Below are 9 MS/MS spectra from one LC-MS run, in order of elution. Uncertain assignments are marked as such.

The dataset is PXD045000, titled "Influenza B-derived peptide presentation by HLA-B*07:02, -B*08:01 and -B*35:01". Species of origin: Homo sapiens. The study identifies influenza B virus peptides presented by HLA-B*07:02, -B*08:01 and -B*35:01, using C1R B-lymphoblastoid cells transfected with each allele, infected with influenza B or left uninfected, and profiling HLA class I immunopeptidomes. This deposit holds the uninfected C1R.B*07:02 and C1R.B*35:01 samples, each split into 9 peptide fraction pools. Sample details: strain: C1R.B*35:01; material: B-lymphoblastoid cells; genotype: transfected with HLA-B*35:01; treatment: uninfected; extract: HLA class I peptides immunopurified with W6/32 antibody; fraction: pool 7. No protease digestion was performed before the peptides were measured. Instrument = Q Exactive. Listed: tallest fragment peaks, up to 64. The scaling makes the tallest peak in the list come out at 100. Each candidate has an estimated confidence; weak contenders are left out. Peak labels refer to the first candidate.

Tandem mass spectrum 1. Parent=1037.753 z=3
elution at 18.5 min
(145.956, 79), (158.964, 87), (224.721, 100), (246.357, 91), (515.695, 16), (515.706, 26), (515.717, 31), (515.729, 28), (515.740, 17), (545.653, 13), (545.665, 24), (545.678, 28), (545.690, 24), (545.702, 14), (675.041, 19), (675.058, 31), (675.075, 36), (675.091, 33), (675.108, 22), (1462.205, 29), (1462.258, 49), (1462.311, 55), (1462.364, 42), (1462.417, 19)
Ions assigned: nothing assigned
Rank 1: unidentified
Precursor neutral mass: 3110.237 Da

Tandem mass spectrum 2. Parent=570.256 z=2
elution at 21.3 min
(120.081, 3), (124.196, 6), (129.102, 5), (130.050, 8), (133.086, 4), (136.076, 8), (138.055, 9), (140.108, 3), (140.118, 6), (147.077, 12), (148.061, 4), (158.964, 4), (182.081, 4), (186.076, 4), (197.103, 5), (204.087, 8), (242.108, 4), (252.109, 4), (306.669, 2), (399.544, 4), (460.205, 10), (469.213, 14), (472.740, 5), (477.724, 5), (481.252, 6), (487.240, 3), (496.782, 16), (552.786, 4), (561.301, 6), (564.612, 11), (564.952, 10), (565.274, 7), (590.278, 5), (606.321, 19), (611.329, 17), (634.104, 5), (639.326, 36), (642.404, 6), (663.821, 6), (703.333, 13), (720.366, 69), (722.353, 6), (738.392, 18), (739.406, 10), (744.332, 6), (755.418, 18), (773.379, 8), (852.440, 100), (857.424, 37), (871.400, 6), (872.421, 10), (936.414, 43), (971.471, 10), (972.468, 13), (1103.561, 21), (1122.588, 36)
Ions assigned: nothing assigned
Rank 1: unknown
Precursor neutral mass: 1138.497 Da

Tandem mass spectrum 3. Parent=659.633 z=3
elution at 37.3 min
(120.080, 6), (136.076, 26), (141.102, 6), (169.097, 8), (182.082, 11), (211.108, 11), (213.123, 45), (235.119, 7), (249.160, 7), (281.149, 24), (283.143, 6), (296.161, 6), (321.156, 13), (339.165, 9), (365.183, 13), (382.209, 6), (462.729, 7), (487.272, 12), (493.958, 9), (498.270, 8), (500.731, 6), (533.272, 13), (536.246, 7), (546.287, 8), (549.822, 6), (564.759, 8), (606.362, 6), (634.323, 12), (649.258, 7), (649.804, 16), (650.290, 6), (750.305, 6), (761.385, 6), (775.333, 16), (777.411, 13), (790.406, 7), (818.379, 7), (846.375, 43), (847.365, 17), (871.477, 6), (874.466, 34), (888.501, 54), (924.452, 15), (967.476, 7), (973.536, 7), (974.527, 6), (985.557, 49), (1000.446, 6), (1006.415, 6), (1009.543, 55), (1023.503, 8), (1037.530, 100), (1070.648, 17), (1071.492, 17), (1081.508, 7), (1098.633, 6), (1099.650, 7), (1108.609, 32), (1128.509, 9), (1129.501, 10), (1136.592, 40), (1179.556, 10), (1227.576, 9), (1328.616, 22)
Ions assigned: nothing assigned
Rank 1: unidentified
Precursor neutral mass: 1975.877 Da

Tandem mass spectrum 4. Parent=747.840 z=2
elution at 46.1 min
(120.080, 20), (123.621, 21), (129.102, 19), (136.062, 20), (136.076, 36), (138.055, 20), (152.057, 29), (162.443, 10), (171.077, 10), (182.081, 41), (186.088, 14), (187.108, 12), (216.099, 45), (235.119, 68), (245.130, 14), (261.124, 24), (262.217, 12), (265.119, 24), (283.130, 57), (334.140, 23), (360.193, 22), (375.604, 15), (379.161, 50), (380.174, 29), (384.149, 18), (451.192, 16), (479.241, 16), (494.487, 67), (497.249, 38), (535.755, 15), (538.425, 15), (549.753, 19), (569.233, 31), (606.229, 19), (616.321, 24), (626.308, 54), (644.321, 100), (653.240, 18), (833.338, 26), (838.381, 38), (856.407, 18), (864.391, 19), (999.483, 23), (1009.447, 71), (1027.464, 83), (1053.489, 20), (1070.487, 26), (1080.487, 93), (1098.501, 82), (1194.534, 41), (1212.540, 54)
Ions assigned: 182.081 is y1 +Y, 283.130 is y2 +T, 235.119 is b2 +HP, 497.249 is b4 +YV, 644.321 is b5 +F, 856.407 is b7 +PD, 1027.464 is b9 +GN, 1098.501 is b10 +A, 549.753 is b10(2+), 1212.540 is b11 +N, 265.119 is y2-18, 379.161 is y3-18, 833.338 is y8-18, 380.174 is b3-18, 479.241 is b4-18, 626.308 is b5-18, 838.381 is b7-18, 1009.447 is b9-18, 1080.487 is b10-18, 1194.534 is b11-18, 616.321 is a5, 186.088 is int. NA, 216.099 is int. NT, 245.130 is int. FP, 261.124 is int. PY, 360.193 is int. PYV, 384.149 is int. PDGN, 569.233 is int. PDGNAN, 120.080 is imm F, 136.076 is imm Y
Rank 1: HPYVFPDGNANTY, probability 99%
Formula: C69H91N17O21
Source protein: Polypeptide N-acetylgalactosaminyltransferase 14 (GALNT14, Q96FL9)
Organism: Homo sapiens
Precursor neutral mass: 1493.665 Da

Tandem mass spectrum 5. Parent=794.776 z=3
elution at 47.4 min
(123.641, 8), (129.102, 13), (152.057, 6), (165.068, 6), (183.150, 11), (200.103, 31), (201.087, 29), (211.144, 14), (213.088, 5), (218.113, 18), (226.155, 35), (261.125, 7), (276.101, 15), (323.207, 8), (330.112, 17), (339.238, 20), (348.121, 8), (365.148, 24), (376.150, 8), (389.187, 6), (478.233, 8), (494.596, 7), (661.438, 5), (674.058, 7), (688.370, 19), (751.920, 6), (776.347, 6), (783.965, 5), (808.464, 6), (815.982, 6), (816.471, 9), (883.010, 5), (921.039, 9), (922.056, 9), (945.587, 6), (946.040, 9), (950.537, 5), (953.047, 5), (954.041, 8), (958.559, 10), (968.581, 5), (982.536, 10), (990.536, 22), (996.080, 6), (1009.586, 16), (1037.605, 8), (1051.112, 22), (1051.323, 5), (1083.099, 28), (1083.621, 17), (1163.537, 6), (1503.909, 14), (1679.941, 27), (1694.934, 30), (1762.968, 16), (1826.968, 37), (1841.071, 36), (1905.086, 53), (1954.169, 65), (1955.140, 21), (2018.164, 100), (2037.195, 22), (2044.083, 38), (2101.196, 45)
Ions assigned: nothing assigned
Rank 1: no peptide assigned
Precursor neutral mass: 2381.306 Da

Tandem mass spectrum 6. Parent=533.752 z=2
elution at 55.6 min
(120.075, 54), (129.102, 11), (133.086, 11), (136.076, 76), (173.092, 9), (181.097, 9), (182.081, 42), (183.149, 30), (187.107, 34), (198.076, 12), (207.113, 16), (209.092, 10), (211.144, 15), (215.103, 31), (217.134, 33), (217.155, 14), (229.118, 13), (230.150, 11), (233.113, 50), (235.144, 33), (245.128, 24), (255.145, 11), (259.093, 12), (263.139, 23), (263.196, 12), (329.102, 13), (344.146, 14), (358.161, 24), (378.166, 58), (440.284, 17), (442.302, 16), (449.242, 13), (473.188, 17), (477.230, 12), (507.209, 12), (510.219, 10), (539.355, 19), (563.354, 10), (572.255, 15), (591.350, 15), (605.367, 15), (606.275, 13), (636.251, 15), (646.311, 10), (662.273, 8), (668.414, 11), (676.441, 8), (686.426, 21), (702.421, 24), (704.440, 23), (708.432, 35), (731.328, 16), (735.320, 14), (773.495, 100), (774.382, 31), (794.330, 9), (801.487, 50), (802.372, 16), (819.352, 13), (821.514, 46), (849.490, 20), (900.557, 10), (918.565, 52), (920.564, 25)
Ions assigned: 233.113 is y2 +DV, 263.139 is b2 +VY, 378.166 is b3 +D, 477.230 is b4 +V, 606.275 is b5 +E, 735.320 is b6 +E, 215.103 is y2-18, 572.255 is y5-18, 245.128 is b2-18, 235.144 is a2, 449.242 is a4, 344.146 is int. DVE, 358.161 is int. VEE, 473.188 is int. DVEE, 507.209 is int. YDVE, 136.076 is imm Y
Rank 1: VYDVEEVDV, probability 95%
Formula: C47H71N9O19
Source protein: Programmed cell death protein 4 (PDCD4, Q53EL6)
Organism: Homo sapiens
Precursor neutral mass: 1065.489 Da
Likely interfering peptide: FPLTKVYVV [z=2] - 217.155 is y2, 686.426 is b6, 708.432 is y6, 821.514 is y7, 849.490 is b7, 918.565 is y8

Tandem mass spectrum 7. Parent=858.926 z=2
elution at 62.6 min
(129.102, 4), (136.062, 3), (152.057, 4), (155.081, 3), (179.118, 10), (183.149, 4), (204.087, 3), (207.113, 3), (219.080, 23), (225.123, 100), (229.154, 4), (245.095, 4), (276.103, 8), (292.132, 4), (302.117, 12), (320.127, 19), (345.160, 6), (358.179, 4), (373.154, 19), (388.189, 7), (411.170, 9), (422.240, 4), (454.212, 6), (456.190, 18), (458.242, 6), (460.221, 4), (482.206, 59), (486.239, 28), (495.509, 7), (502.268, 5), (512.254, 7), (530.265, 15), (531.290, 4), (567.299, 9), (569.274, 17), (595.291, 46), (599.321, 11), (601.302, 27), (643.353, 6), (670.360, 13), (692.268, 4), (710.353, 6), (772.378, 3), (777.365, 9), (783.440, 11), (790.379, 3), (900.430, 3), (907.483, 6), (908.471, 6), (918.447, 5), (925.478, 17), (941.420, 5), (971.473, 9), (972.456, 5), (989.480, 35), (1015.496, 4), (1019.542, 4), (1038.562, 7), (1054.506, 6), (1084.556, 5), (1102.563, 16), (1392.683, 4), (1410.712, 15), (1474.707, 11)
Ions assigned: nothing assigned
Rank 1: unidentified
Precursor neutral mass: 1715.837 Da

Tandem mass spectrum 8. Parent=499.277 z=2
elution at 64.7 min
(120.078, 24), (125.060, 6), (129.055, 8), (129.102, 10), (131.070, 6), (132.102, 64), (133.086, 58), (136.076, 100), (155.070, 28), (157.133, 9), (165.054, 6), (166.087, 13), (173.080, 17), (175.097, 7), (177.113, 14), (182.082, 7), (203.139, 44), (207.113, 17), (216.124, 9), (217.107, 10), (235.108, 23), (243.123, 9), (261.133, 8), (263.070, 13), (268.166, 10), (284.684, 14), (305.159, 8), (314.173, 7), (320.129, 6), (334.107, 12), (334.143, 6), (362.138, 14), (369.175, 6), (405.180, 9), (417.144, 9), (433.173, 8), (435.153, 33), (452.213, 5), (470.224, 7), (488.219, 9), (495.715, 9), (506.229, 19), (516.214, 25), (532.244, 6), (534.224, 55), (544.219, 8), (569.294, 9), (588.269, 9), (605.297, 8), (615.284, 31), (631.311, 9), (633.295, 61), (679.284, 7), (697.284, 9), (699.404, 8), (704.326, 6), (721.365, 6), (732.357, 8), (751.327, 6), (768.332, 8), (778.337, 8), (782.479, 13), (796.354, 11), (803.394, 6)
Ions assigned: nothing assigned
Rank 1: no reliable match
Precursor neutral mass: 996.539 Da
Several fragments fit a peptide of similar m/z: TAM(+15.99)DVVYAL [z=2] - 132.102 is y1, 203.139 is y2, 320.129 is b3, 435.153 is b4, 534.224 is b5, 633.295 is b6, 796.354 is b7

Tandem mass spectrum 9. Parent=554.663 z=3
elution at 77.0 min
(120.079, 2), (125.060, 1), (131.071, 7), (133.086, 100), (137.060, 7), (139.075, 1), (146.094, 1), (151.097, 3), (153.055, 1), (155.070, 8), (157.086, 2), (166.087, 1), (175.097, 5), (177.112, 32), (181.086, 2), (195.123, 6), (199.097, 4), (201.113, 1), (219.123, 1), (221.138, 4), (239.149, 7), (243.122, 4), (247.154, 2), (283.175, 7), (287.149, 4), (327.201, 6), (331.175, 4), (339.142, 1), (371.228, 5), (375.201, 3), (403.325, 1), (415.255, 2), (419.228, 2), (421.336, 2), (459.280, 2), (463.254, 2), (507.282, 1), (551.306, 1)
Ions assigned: nothing assigned
Rank 1: no confident match
Precursor neutral mass: 1660.967 Da